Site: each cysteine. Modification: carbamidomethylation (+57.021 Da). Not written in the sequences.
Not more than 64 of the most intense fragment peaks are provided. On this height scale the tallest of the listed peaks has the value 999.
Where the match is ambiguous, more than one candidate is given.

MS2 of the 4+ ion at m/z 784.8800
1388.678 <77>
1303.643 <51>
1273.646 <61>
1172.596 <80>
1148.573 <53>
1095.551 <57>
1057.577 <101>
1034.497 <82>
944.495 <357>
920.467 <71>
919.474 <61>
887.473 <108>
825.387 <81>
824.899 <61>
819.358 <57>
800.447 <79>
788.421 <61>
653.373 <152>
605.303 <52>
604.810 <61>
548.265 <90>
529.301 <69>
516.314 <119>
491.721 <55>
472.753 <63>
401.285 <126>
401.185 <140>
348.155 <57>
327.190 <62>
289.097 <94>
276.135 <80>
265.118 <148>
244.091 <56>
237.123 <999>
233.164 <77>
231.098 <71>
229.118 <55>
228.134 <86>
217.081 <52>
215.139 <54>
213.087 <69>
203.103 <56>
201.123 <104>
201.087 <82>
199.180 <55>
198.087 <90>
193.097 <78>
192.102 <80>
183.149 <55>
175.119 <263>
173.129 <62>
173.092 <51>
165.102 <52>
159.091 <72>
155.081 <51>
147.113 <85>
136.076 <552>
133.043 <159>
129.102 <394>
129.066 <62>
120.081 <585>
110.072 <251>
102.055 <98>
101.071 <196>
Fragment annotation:
* 237.12 = a2
* 120.08 = F immonium
* 136.08 = Y immonium
* 944.50 = y8
* 175.12 = y1
* 110.07 = H immonium
* 101.07 = Q immonium
* 653.37 = y5
* 265.12 = b2
* 401.29 = y3
* 516.31 = y4
* 887.47 = y7
* 201.12 = TV internal
* 1057.58 = y9
* 102.06 = E immonium
* 276.14 = FQ internal
* 1172.60 = y10
* 800.45 = y6
* 1388.68 = y12
* 231.10 = TE internal
* 213.09 = TE-H2O internal
* 472.75 = y8++
* 327.19 = y5++
* 173.13 = TV-CO internal
* 1273.65 = y11
* 1095.55 = y18++
* 348.16 = b3-H2O
* 203.10 = TE-CO internal
* 244.09 = QD internal
* 229.12 = DL internal
* 217.08 = DT internal
Leading candidate: TYTETVN[+0.9840]HHYLLFQDTDLGSFHDLLR, probability 75% or TYTETVNHHYLLFQDTDLGSFHDLLR with an M+1 precursor, probability 10% or TYTETVNHHYLLFQ[+0.9840]DTDLGSFHDLLR, probability 10%
Source protein: General transcription factor 3C polypeptide 2 (GTF3C2, Q8WUA4) | Location: 786-811

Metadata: The material is from Homo sapiens. Conditions of this sample: material: peripheral blood mononuclear cells; treatment: inflammatory stimulation plus dexamethasone; extract: nuclear proteins; method: Q Exactive LC-MS/MS. The proteins underwent trypsin digestion. The data were collected using HCD fragmentation.